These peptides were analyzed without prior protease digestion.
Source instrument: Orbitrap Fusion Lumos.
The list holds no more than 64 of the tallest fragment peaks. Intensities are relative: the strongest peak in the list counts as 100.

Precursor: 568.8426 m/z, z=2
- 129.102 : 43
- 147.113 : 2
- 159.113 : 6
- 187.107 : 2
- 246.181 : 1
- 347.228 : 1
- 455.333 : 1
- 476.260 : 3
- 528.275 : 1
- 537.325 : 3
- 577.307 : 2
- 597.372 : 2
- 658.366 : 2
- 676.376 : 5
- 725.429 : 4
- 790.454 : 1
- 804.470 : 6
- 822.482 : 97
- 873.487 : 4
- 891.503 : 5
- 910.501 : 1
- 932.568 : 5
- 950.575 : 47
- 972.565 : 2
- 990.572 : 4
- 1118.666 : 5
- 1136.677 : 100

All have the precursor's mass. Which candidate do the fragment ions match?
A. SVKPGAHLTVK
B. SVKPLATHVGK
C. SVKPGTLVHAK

A
How many b and y ions does each candidate match? 11 for A, 6 for B and 6 for C.

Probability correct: 0.99
Assigned peaks:
y_1	147.113
y_2	246.181
y_3	347.228
y_5	597.372
y_7	725.429
y_8	822.482
y_9	950.575
b_2	187.107
b_8	790.454
b_9	891.503
b_10	990.572
y_1-H2O	129.102
y_8-H2O	804.470
y_9-H2O	932.568
b_9-H2O	873.487
b_10-H2O	972.565
a_2	159.113
parent	1136.677
int PGAHL	476.260
int PGAHLT	577.307